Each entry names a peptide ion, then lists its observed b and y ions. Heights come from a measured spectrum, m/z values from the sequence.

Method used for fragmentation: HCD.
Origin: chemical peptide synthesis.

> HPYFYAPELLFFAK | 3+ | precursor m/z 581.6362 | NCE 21
1) 147.113 1 y1
2) 218.150 1 y2
3) 235.119 5 b2
4) 354.661 4 b5++
5) 365.218 2 y3
6) 369.731 2 y6++
7) 390.179 8 b6++
8) 438.706 2 b7++
9) 482.779 100 y8++
10) 503.227 3 b8++
11) 512.287 12 y4
12) 518.297 5 y9++
13) 545.251 10 b4
14) 559.769 4 b9++
15) 616.311 2 b10++
16) 625.371 13 y5
17) 708.314 25 b5
18) 738.455 13 y6
19) 779.351 46 b6
20) 867.497 7 y7
21) 964.550 31 y8
22) 1005.446 9 b8
23) 1035.587 1 y9
24) 1118.531 3 b9

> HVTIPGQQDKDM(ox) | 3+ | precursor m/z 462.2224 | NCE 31
1) 166.053 75 y1
2) 237.135 50 b2
3) 281.080 12 y2
4) 338.182 38 b3
5) 451.266 100 b4
6) 467.700 12 y8++
7) 524.202 38 y4
8) 605.341 12 b6
9) 652.261 25 y5

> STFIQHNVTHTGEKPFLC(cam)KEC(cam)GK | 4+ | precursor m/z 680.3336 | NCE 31
1) 147.113 50 y1
2) 189.087 83 b2
3) 204.134 33 y2
4) 336.155 67 b3
5) 364.165 67 y3
6) 493.208 50 y4
7) 564.273 67 y14+++
8) 569.773 100 y9++
9) 621.302 50 y5
10) 633.820 83 y10++
11) 668.992 33 y17+++
12) 714.679 100 y18+++
13) 726.847 67 b13++
14) 757.365 33 y19+++
15) 777.376 100 y13++
16) 781.333 100 y6
17) 795.060 50 y20+++
18) 828.400 33 b7
19) 839.067 17 b21+++
20) 844.083 100 y21+++
21) 845.906 50 y14++
22) 894.417 50 y7
23) 896.429 50 y15++
24) 1002.985 50 y17++
25) 1028.516 17 b9
26) 1041.486 17 y8
27) 1071.515 33 y18++
28) 1138.538 100 y9

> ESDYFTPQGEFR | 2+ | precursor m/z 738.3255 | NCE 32
1) 175.119 6 y1
2) 217.082 3 b2
3) 322.187 12 y2
4) 332.109 15 b3
5) 367.185 6 y6++
6) 417.709 2 y7++
7) 451.230 1 y3
8) 495.172 3 b4
9) 508.251 7 y4
10) 636.310 4 y5
11) 733.363 100 y6
12) 834.410 50 y7
13) 981.479 39 y8
14) 1144.542 8 y9
15) 1259.569 6 y10

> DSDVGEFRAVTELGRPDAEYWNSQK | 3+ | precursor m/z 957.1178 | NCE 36
1) 147.113 74 y1
2) 203.066 12 b2
3) 275.171 29 y2
4) 318.093 62 b3
5) 362.203 74 y3
6) 417.162 9 b4
7) 474.183 6 b5
8) 476.246 38 y4
9) 603.226 6 b6
10) 619.278 6 y10++
11) 662.326 15 y5
12) 782.381 12 y13++
13) 816.902 32 b15++
14) 825.389 12 y6
15) 865.429 21 b16++
16) 906.395 6 b8
17) 922.942 100 b17++
18) 946.961 6 y16++
19) 977.432 6 b9
20) 982.479 6 y17++
21) 1022.982 79 b19++
22) 1025.469 21 y8
23) 1076.501 6 b10
24) 1104.514 82 b20++
25) 1134.064 3 y19++
26) 1197.553 47 b21++
27) 1227.096 9 y21++
28) 1237.548 9 y10
29) 1254.575 38 b22++
30) 1298.091 15 b23++
31) 1306.591 12 b12
32) 1362.120 6 b24++

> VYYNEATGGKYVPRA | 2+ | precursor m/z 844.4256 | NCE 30
1) 246.156 4 y2
2) 263.139 69 b2
3) 343.209 100 y3
4) 426.202 12 b3
5) 442.277 28 y4
6) 474.767 6 y9++
7) 510.285 12 y10++
8) 540.245 9 b4
9) 574.807 14 y11++
10) 605.341 32 y5
11) 631.828 44 y12++
12) 669.288 14 b5
13) 713.360 99 y13++
14) 733.436 9 y6
15) 740.325 6 b6
16) 790.457 21 y7
17) 794.891 43 y14++
18) 799.902 7 b14++
19) 841.373 3 b7
20) 847.478 71 y8
21) 948.526 81 y9
22) 1019.563 82 y10
23) 1083.510 6 b10
24) 1148.606 31 y11
25) 1246.574 13 b11
26) 1262.649 43 y12
27) 1345.642 15 b12
28) 1425.712 32 y13

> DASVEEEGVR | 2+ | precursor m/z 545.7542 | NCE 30
1) 175.119 20 y1
2) 187.071 32 b2
3) 274.103 23 b3
4) 274.187 4 y2
5) 331.209 12 y3
6) 373.172 3 b4
7) 409.206 3 y7++
8) 452.722 3 y8++
9) 460.251 15 y4
10) 589.294 33 y5
11) 718.337 100 y6
12) 817.405 34 y7
13) 904.437 43 y8

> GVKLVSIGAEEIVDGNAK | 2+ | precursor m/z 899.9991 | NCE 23
1) 147.113 5 y1
2) 285.192 7 b3
3) 389.214 34 y4
4) 398.276 39 b4
5) 497.345 48 b5
6) 504.241 19 y5
7) 584.377 17 b6
8) 603.310 13 y6
9) 697.461 54 b7
10) 716.394 4 y7
11) 754.482 6 b8
12) 821.954 25 y16++
13) 825.519 14 b9
14) 845.436 5 y8
15) 954.562 6 b10
16) 974.479 20 y9
17) 1045.516 16 y10
18) 1102.537 100 y11
19) 1196.688 5 b12
20) 1215.622 24 y12
21) 1302.654 62 y13
22) 1401.722 29 y14
23) 1410.784 8 b14

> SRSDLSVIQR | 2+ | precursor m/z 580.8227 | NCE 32
1) 175.119 83 y1
2) 244.140 17 b2
3) 303.178 16 y2
4) 331.172 5 b3
5) 373.196 3 b7++
6) 416.262 16 y3
7) 429.738 2 b8++
8) 446.199 83 b4
9) 515.330 13 y4
10) 537.307 7 y9++
11) 559.283 11 b5
12) 602.362 52 y5
13) 646.315 17 b6
14) 715.446 100 y6
15) 745.384 68 b7
16) 830.473 35 y7
17) 858.468 47 b8
18) 917.505 76 y8
19) 986.527 41 b9

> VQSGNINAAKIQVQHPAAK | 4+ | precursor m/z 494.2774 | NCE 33
1) 147.113 15 y1
2) 193.624 1 y4++
3) 218.150 18 y2
4) 228.134 59 b2
5) 262.153 2 y5++
6) 289.187 8 y3
7) 315.166 3 b3
8) 326.182 3 y6++
9) 372.188 9 b4
10) 375.716 3 y7++
11) 386.240 100 y4
12) 421.251 2 y12+++
13) 439.746 3 y8++
14) 459.265 3 y13+++
15) 486.231 9 b5
16) 496.288 16 y9++
17) 523.299 31 y5
18) 560.335 24 y10++
19) 595.854 29 y11++
20) 599.315 5 b6
21) 631.372 43 y12++
22) 651.357 24 y6
23) 688.394 92 y13++
24) 744.936 26 y14++
25) 750.426 47 y7
26) 801.957 3 y15++
27) 830.468 6 y16++
28) 873.984 6 y17++
29) 878.484 47 y8
30) 991.568 50 y9
31) 1119.663 10 y10
32) 1190.700 5 y11

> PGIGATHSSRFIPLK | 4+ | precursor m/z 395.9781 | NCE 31
1) 147.113 100 y1
2) 155.081 37 b2
3) 260.197 27 y2
4) 268.166 13 b3
5) 317.669 5 b7++
6) 322.170 13 b10+++
7) 325.187 16 b4
8) 357.250 67 y3
9) 361.185 3 b8++
10) 362.214 14 y9+++
11) 371.193 21 b11+++
12) 395.896 8 y10+++
13) 396.224 70 b5
14) 408.888 57 b12+++
15) 430.771 4 y7++
16) 438.582 15 y12+++
17) 441.239 13 b13+++
18) 470.334 8 y4
19) 474.287 27 y8++
20) 476.277 6 y13+++
21) 478.933 3 b14+++
22) 482.752 13 b10++
23) 495.284 15 y14+++
24) 542.817 31 y9++
25) 556.286 50 b11++
26) 593.341 19 y10++
27) 612.828 33 b12++
28) 628.859 8 y11++
29) 657.370 72 y12++
30) 860.535 5 y7
31) 947.567 11 y8